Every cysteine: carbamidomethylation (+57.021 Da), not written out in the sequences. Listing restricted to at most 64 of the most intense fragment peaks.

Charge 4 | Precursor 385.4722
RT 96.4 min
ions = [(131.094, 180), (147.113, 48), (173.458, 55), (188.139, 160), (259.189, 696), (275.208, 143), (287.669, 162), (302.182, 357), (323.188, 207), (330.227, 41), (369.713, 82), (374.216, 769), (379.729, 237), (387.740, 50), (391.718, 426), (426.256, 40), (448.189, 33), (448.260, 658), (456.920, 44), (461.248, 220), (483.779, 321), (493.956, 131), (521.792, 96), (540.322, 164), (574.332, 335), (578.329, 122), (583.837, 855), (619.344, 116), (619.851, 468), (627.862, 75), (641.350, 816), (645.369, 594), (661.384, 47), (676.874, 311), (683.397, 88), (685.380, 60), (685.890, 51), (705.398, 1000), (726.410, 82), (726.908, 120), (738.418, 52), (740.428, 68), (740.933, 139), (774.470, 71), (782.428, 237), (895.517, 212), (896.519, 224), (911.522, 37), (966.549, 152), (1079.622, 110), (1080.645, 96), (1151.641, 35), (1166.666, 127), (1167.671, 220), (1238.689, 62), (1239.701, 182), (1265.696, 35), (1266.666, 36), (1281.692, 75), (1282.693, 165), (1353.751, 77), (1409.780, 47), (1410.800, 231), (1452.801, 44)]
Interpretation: AVNVPFHLALSDKK, 99%
Formula: C71H115N19O19 | Monoisotopic mass: 1537.8617 Da | Mass error: -1.3 ppm | Bonds covered: 12 of 13 | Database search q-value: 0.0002 | Source protein: Rab3 GTPase-activating protein non-catalytic subunit (Rab3gap2, Q8BMG7) | Protein positions: 532-545 | Protein's organism: Mus musculus
Annotation:
mz,ion
147.11,y1
275.21,y2
661.38,y6
774.47,y7
131.09,z1
259.19,z2
374.22,z3
461.25,z4
574.33,z5
287.67,z5++
323.19,z6++
379.73,z7++
521.79,z9++
1238.69,z11
619.85,z11++
676.87,z12++
726.41,z13++
188.14,c2
302.18,c3
645.37,c6
782.43,c7
391.72,c7++
895.52,c8
448.26,c8++
966.55,c9
483.78,c9++
540.32,c10++
1166.67,c11
583.84,c11++
1281.69,c12
641.35,c12++
1409.78,c13
705.40,c13++
896.52,z8+H
1239.70,z11+H
1353.75,z12+H
726.91,z13++ 13C

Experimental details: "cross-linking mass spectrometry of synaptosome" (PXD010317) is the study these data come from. The analysed material came from Mus musculus. The sample: run type: fraction series; strain: C57BL/6; material: hippocampus; extract: synaptosome fraction; treatment: DSSO cross-linking; fraction: SCX fraction 18. Protease used: trypsin. Spectra were recorded on LTQ Orbitrap Elite using ETD fragmentation.